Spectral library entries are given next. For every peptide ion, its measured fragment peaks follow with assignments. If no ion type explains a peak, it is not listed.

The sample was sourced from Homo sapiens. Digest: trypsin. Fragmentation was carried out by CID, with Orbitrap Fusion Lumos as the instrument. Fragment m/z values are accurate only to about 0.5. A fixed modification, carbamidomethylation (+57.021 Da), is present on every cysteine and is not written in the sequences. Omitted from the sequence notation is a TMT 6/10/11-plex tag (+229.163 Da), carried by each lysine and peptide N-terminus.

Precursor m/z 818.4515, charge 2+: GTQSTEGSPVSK
> 376.26 (24) (y_1+)
> 463.37 (40) (y_2+)
> 488.37 (7) (a_3+)
> 516.42 (20) (b_3+)
> 575.38 (7) (a_4+)
> 603.32 (11) (b_4+)
> 659.47 (80) (y_4+)
> 660.32 (10) (y_4+ 13C)
> 676.45 (6) (a_5+)
> 686.39 (5) (b_5-H2O+)
> 704.43 (26) (b_5+)
> 746.59 (22) (y_5+)
> 803.48 (100) (y_6+)
> 809.56 (94) (p-H2O++)
> 833.43 (48) (b_6+)
> 890.46 (26) (b_7+)
> 914.56 (7) (y_7-H2O+)
> 932.64 (27) (y_7+)
> 949.53 (18) (a_8+)
> 959.49 (9) (b_8-H2O+)
> 977.48 (69) (b_8+)
> 978.44 (7) (b_8+ 13C)
> 1033.61 (30) (y_8+)
> 1120.68 (34) (y_9+)
> 1173.59 (43) (b_10+)
> 1231.64 (8) (y_10-NH3+)
> 1242.62 (8) (b_11-H2O+)
> 1248.66 (8) (y_10+)
> 1260.61 (11) (b_11+)
How sure: confident

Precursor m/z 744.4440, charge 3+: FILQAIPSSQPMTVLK
> 376.23 (15) (y_1+)
> 458.29 (9) (b_6++)
> 459.23 (16) (y_6++)
> 489.34 (41) (y_2+)
> 523.44 (2) (y_7++)
> 588.46 (7) (y_3+)
> 603.44 (2) (b_3+)
> 657.95 (4) (b_10++)
> 658.95 (56) (y_10++)
> 689.56 (5) (y_4+)
> 731.48 (3) (b_4+)
> 802.53 (12) (b_5+)
> 813.49 (4) (b_13-H2O++)
> 822.51 (2) (b_13++)
> 863.09 (68) (b_14-H2O++)
> 915.57 (100) (b_6+)
> 916.57 (18) (b_6+ 13C)
> 917.56 (48) (y_6+)
> 918.52 (7) (y_6+ 13C)
> 1314.76 (12) (b_10+)
> 1316.73 (14) (y_10+)
> 1317.61 (2) (y_10+ 13C)
How sure: confident

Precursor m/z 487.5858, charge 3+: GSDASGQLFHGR
> 175.11 (10) (y_1+)
> 232.16 (15) (y_2+)
> 258.63 (13) (y_4++)
> 315.20 (31) (y_5++)
> 343.71 (25) (b_6-H2O++)
> 369.15 (45) (y_3+)
> 407.69 (49) (y_7++ or b_7-H2O++)
> 451.51 (17) (y_8++)
> 473.36 (26) (b_8++)
> 481.82 (73) (p-H2O+++)
> 516.30 (100) (y_4+)
> 517.36 (9) (y_4+ 13C)
> 535.76 (17) (y_10-NH3++ or y_10-H2O++)
> 560.29 (28) (b_4+)
> 615.44 (10) (b_10++)
> 629.38 (56) (y_5+)
> 630.26 (14) (y_5+ 13C)
> 647.35 (55) (b_5+)
> 648.23 (6) (b_5+ 13C)
> 704.40 (18) (b_6+)
> 757.41 (6) (y_6+)
> 832.42 (50) (b_7+)
> 833.37 (9) (b_7+ 13C)
> 945.54 (18) (b_8+)
How sure: confident